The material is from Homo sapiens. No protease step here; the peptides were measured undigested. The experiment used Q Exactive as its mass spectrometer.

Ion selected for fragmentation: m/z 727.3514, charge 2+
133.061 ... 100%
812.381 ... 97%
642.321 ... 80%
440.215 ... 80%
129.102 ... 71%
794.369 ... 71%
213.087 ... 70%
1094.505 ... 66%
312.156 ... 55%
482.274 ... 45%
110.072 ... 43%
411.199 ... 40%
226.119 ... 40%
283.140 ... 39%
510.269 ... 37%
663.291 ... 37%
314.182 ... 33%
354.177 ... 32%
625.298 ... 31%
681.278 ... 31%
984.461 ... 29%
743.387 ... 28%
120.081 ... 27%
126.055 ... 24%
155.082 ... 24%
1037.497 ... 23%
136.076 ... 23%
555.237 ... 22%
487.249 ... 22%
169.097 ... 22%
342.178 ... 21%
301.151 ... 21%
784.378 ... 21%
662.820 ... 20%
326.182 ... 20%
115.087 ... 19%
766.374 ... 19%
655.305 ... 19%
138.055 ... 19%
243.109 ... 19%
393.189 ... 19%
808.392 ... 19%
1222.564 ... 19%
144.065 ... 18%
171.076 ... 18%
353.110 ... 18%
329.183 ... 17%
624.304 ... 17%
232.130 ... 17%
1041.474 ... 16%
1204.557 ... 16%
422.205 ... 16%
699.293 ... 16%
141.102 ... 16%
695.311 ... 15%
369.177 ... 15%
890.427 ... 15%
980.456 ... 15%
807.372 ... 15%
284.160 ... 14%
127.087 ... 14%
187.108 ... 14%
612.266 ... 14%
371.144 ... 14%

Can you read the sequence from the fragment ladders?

The precursor appears at m/z 727.3514 with charge 2+; its neutral mass is 1452.688 Da.

y series, C-terminal residue first, counted from water plus a proton (19.018):
y1 133.061: +114.043 = N
y2 232.130: +99.069 = V
y? 642.321: +410.191 = a stretch of undetermined residues
Last y ion to whole peptide (MH+): 811.37 = a stretch of undetermined residues

b ladder, read from the N-terminal end, beginning with a proton (1.007):
b2 213.087: +212.080 = a gap that could be D + P
b3 312.156: +99.069 = V
b4 440.215: +128.059 = Q
b5 555.237: +115.022 = D
b6 612.266: +57.029 = G
b7 699.293: +87.027 = S
b8 812.381: +113.088 = L/I
b10 980.456: +168.075 = a gap that could be A + P
b11 1037.497: +57.041 = G
b12 1094.505: +57.008 = G
b? 1222.564: +128.059 = a gap that could be Q, or A + G
From: last b ion; to: whole peptide (MH+ - H2O); difference: 213.12 = a gap that could be G + R, or N + V

What the steps support is [gap 212.080]VQDGSL[gap 168.075]GG[gap 128.059]VN; they leave the rest open. Leu and Ile weigh the same, so both are written L.

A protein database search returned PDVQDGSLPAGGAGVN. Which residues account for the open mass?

212.080 Da is PD, whose residues add up to 212.080.
168.075 Da is PA, whose residues add up to 168.090.
128.059 Da is AG, whose residues add up to 128.059.
The whole peptide comes to 1452.684 Da, against 1452.688 measured.

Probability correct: 99%
Marked peaks:
133.061 y1
812.381 b8
642.321 y8
440.215 b4
794.369 b8-H2O
213.087 b2
1094.505 b12
312.156 b3
411.199 internal PAGGAG
226.119 internal PAG
283.140 internal PAGG
354.177 internal PAGGA
625.298 y8-NH3
681.278 b7-H2O
1037.497 b11
555.237 b5
169.097 internal PA
342.178 y4-H2O
243.109 internal GGAG
1222.564 b14
232.130 y2
1204.557 b14-H2O
422.205 b4-H2O
699.293 b7
141.102 internal PA-CO
980.456 b10
284.160 a3
612.266 b6